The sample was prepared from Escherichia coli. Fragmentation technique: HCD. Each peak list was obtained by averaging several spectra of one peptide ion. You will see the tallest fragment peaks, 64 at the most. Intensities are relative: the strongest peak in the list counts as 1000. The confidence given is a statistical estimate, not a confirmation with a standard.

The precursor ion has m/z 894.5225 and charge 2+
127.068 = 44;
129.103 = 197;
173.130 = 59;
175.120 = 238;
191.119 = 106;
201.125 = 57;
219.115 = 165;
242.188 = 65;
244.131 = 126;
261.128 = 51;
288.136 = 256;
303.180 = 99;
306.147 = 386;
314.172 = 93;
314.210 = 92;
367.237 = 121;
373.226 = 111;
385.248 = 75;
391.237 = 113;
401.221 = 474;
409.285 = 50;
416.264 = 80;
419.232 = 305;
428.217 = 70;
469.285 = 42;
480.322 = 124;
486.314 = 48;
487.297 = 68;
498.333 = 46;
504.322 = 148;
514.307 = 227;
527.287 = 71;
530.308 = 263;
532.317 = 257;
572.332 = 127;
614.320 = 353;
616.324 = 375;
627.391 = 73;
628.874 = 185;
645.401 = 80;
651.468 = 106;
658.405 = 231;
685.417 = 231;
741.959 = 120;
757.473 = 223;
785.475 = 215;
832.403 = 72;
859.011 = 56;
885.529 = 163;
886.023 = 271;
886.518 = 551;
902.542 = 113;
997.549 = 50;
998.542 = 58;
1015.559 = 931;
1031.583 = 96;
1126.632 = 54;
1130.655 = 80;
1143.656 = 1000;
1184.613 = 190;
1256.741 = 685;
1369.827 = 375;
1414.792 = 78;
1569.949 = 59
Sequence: AFSILLKEEVKNIQR (99%)
Formula: C81H138N22O23; Theoretical neutral mass: 1787.0305 Da; Bond coverage: 14 of 14; Source protein: Aspartate ammonia-lyase (aspA, P0AC38); Order not shown by the fragments: none
Assigned peaks: y1 175.120, y2 303.180, y3 416.264, y4 530.308, y5 658.405, y6 757.473, y7 886.518, y8 1015.559, y9 1143.656, y9++ 572.332, y10 1256.741, y10++ 628.874, y11 1369.827, y11++ 685.417, y12++ 741.959, y13 1569.949, y13++ 785.475, y14++ 859.011, b2 219.115, b3 306.147, b4 419.232, b5 532.317, b6 645.401, b8 902.542, b9 1031.583, b10 1130.655, y8-H2O 997.549, y8-NH3 998.542, y9-NH3 1126.632, b3-H2O 288.136, b4-H2O 401.221, b5-H2O 514.307, b6-H2O 627.391, a2 191.119, a4 391.237, a5 504.322, precursor-H2O++ 885.529, precursor-NH3++ 886.023, internal SI-CO 173.130, internal SI 201.125, internal LK 242.188, internal SIL 314.210